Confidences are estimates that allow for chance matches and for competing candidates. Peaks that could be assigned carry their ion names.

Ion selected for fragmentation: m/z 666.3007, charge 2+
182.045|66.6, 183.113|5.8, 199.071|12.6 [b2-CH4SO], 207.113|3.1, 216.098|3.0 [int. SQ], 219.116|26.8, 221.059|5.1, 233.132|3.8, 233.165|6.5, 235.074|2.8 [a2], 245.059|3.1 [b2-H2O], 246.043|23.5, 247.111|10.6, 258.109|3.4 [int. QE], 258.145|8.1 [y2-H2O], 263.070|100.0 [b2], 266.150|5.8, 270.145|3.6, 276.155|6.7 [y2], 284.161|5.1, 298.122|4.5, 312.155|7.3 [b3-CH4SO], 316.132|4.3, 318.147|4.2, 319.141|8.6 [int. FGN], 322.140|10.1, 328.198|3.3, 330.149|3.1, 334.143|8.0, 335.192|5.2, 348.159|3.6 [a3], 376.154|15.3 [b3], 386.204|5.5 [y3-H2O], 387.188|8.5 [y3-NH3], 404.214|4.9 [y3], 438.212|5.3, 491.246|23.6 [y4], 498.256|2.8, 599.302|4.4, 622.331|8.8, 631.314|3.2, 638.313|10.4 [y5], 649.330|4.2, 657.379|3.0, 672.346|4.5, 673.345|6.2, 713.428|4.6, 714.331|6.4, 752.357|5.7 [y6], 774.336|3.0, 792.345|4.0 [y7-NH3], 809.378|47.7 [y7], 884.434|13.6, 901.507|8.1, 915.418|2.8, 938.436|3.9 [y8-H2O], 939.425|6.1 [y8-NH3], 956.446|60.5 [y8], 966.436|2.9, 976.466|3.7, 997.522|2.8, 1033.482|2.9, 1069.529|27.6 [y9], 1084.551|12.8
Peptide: DM[+15.9949]IFGNFSQEK
P(correct): 99%
Runners-up: none in contention
Formula: C58H86N14O20S | Error: +0.4 ppm | Source protein: Translation initiation factor IF-2 (infB, Q8KFT1) | Taxon: Chlorobaculum tepidum | Neutral mass: 1330.587 Da | Order not fixed by the main ion series: D1-M2, E10-K11
Another precursor seems to contribute: M[+15.9949]VSLGIDTYSTK, 2+, precursor 665.83. Ions: b2 = 247.111 | b3 = 334.143 | y3 = 335.192 | y4 = 498.256 | y5 = 599.302 | y6 = 714.331 | y8 = 884.434 | y9 = 997.522 | y10 = 1084.551

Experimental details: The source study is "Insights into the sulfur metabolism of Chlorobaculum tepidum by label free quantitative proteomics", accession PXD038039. The specimen is from Chlorobaculum tepidum TLS. enzyme=trypsin. The peptide ions were fragmented by HCD.